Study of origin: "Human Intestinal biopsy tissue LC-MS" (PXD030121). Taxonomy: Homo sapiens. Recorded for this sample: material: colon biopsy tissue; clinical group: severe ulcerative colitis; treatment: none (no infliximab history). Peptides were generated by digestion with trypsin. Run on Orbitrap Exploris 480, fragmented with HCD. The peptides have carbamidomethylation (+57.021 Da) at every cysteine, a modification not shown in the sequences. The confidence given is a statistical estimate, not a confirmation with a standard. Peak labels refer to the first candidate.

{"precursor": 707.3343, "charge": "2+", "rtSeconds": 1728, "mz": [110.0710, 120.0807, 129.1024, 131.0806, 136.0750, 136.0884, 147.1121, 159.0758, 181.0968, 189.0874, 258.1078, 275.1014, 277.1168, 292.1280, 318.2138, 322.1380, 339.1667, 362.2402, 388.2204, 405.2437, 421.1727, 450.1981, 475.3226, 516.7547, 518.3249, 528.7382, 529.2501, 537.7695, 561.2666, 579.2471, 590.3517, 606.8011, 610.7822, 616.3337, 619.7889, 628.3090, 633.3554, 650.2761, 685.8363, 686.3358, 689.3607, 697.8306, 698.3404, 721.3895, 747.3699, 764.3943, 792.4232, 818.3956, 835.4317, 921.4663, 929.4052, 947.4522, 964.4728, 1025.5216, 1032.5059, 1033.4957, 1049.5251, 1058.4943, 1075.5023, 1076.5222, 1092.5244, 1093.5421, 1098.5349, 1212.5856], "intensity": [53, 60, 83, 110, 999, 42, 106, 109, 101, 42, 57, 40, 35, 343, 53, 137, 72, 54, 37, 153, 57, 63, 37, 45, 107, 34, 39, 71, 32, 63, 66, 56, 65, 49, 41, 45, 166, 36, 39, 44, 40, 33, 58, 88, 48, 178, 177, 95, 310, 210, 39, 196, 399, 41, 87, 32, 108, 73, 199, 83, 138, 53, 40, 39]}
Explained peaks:
129.1024: y1-H2O
131.0806: a2
136.0750: Imm-Y
147.1121: y1
159.0758: b2
258.1078: int(QE)
292.1280: int(YQ)
318.2138: y2
322.1380: b3
388.2204: y3-NH3
405.2437: y3
421.1727: int(YQE)
450.1981: b4
518.3249: y4
537.7695: y9-H2O++
616.3337: y5-NH3
619.7889: y10-NH3++
633.3554: y5
650.2761: b6
747.3699: y6-NH3
764.3943: y6
818.3956: y7-NH3
835.4317: y7
947.4522: y8-NH3
964.4728: y8
1075.5023: y9-NH3
1092.5244: y9
Peptide call: SAYQEAMDISK[Carbamyl]K (prob. 90%)
Modified residues: carbamylation on K11; Molecular formula: C59H96N16O22S; Monoisotopic mass: 1412.6606 Da; Precursor error: -4.6 ppm; Explained intensity: 66%; Source protein: 14-3-3 protein sigma (SFN, P31947); Position in protein: 149-160; Organism: Homo sapiens; Precursor neutral mass: 1412.654 Da; Order not fixed by the main ion series: S1-A2